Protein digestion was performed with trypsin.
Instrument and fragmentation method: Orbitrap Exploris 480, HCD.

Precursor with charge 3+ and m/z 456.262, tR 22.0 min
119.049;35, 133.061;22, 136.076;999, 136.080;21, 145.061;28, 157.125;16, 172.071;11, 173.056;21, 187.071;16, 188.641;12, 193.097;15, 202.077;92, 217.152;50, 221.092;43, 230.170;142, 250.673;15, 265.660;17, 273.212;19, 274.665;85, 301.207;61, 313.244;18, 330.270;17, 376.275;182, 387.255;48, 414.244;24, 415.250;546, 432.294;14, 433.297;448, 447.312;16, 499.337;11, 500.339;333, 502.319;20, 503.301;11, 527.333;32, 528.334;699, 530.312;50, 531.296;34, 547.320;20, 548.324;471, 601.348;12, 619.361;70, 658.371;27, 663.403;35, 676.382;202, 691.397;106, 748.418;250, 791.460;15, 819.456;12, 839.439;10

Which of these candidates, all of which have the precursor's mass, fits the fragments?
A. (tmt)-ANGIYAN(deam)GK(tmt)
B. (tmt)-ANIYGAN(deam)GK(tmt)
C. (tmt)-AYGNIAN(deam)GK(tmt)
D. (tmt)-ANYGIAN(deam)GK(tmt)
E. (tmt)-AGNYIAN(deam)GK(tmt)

Best fit: B
The number of matched b and y ions is 11 for A, 15 for B, 10 for C, 11 for D and 10 for E.

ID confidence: 0.99
Fragment ions: 136.076 = imm Y, 145.061 = int(N(deam)G-CO), 173.056 = int(N(deam)G), 187.071 = int(AN(deam)), 188.641 = y1++, 193.097 = int(YG-CO), 217.152 = y2++, 221.092 = int(YG), 230.170 = intact tag, 273.212 = a1, 274.665 = y3++, 301.207 = b1, 376.275 = y1, 387.255 = a2, 415.250 = b2, 433.297 = y2, 500.339 = a3, 528.334 = b3, 530.312 = y3-H2O, 531.296 = y3-NH3, 548.324 = y3, 601.348 = y4-H2O, 619.361 = y4, 663.403 = a4, 676.382 = y5, 691.397 = b4, 748.418 = b5, 791.460 = a6, 819.456 = b6, 839.439 = y6